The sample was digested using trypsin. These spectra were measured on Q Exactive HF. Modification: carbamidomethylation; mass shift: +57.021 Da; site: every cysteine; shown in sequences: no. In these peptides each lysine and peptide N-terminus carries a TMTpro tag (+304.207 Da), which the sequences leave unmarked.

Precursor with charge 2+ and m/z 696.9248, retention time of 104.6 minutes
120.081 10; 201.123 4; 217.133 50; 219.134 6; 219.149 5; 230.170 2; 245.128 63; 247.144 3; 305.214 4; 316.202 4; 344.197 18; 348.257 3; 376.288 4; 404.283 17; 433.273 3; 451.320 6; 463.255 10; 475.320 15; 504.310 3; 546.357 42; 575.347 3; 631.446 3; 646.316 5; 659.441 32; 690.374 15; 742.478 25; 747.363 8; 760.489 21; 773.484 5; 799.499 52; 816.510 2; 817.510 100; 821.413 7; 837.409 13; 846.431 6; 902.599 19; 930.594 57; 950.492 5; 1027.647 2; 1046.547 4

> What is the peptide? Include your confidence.
VAALTGLPFVT (almost certain, 99%)

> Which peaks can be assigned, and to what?
ion	m/z
imm. F	120.081
y2-H2O	201.123
int PF-CO	217.133
y2	219.134
int FV-CO	219.149
int PF	245.128
int FV	247.144
intact tag	305.214
int PFV	344.197
a1	376.288
b1	404.283
y4	463.255
b2	475.320
b3	546.357
a4	631.446
b4	659.441
b5-H2O	742.478
b5	760.489
b6-H2O	799.499
b6	817.510
a7	902.599
b7	930.594
b8	1027.647

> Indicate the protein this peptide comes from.
Fumarate hydratase, mitochondrial (Fh, P14408), residues 294 to 304.

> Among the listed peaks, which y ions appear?
y2 and y4.

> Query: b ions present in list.
b1, b2, b3, b4, b5, b6, b7 and b8.

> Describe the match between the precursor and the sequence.
Since the calculated m/z is 696.9247, the error works out to +0.1 ppm.